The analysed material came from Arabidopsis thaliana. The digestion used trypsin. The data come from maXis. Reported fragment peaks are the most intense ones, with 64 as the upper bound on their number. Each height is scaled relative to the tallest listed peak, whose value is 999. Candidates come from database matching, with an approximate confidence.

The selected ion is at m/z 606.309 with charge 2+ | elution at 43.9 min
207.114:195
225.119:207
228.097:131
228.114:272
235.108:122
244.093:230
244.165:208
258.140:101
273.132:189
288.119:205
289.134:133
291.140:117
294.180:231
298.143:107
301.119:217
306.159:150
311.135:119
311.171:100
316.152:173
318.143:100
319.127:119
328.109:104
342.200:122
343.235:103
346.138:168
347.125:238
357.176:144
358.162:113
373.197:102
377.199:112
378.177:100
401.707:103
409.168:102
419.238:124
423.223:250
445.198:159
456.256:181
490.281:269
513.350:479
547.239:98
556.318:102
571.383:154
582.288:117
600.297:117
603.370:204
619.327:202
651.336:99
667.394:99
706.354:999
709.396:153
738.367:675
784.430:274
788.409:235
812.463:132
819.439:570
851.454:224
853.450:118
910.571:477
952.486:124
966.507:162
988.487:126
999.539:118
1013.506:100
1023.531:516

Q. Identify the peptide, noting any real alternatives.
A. STGFISEAIMR, 0.99

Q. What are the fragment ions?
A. 228.10: b3-H2O+, 288.12: internal-SEA, 289.13: y2-NH3+, 306.16: y2+, 401.71: y7-NH3++, 419.24: y3+, 490.28: y4+, 619.33: y5+, 706.35: y6+, 819.44: y7+, 966.51: y8+, 1023.53: y9+

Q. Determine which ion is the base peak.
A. Peak at m/z 706.354, assigned y6+: the last 6 residues (SEAIMR), charge 1+.

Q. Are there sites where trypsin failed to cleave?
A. Missed sites: 0.

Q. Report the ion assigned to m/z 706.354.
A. m/z 706.354 is y6+: the last 6 residues (SEAIMR), charge 1+.